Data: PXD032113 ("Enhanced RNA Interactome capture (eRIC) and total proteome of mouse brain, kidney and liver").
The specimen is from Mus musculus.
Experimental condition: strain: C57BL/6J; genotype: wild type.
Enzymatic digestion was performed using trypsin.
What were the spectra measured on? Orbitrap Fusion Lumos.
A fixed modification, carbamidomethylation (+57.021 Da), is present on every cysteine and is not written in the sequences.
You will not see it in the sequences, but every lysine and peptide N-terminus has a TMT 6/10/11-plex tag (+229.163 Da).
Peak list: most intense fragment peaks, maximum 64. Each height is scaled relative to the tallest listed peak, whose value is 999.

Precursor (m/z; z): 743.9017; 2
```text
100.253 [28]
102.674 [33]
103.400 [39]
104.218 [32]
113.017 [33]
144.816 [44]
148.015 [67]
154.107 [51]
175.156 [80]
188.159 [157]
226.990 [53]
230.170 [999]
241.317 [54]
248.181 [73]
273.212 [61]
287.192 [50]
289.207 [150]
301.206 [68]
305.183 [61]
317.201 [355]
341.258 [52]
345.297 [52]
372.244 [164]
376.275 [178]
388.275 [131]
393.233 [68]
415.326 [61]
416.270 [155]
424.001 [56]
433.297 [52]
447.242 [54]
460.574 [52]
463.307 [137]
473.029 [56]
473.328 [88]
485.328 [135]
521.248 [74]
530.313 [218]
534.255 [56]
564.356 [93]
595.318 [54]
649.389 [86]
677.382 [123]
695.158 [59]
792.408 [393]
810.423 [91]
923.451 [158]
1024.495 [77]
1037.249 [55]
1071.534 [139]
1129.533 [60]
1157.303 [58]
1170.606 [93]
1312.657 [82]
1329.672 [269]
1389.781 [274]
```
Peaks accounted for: cleaved tag 230.170 | a1 289.207 | b1 317.201 | y1 376.275 | a2 388.275 | b2 416.270 | y2 463.307 | b3 530.313 | y3 564.356 | a4 649.389 | b4 677.382 | b5 792.408 | y5 810.423 | b6 923.451 | b7 1024.495 | y7 1071.534 | y8 1170.606
Candidate sequences:
* SVNFDMTSK, 0.99
Modified residues: only the fixed ones
Formula: C59[13C]8H109N13[15N]2O20S
Intensity explained: 55%
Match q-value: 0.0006
Order taken from the database: none